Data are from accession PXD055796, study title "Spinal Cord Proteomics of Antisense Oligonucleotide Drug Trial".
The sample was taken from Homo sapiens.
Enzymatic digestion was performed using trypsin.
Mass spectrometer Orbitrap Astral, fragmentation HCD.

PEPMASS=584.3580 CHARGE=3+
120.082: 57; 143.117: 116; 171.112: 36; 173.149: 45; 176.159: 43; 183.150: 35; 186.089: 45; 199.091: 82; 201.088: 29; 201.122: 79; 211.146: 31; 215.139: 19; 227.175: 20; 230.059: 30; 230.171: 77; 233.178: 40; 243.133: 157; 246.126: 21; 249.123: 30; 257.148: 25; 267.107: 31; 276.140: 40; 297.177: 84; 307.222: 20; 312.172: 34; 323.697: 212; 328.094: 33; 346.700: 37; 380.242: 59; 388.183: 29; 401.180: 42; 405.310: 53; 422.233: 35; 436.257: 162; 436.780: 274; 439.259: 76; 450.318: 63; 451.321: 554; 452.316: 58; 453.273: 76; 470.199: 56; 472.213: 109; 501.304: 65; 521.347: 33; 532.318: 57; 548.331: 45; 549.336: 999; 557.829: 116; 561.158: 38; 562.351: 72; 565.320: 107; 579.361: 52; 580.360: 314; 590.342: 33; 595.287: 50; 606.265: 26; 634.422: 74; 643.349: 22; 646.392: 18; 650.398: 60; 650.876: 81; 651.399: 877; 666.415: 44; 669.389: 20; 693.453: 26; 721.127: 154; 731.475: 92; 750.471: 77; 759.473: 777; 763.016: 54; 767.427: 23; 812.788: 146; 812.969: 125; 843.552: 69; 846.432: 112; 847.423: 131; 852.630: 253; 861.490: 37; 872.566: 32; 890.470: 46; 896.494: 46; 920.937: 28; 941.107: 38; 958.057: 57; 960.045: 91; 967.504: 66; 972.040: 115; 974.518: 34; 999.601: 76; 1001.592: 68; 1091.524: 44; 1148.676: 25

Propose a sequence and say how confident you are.
1. (+304.21)-MLPLLEVAEK(+304.21) | 99%

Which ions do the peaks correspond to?
y1 451.321, y2 580.360, y3 651.399, y4 750.471, b1 436.257, b2 549.336, b3 646.392, b4 759.473, b5 872.566, b6 1001.592, y2-H2O 562.351, y5-H2O 861.490, a2 521.347, a4 731.475, internal VA-CO 143.117, internal VA 171.112, internal LP-CO 183.150, internal AE 201.088, internal LP 211.146, internal LE-CO 215.139, internal LL 227.175, internal LE 243.133, internal PLLE 453.273

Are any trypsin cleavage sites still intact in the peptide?
There are none.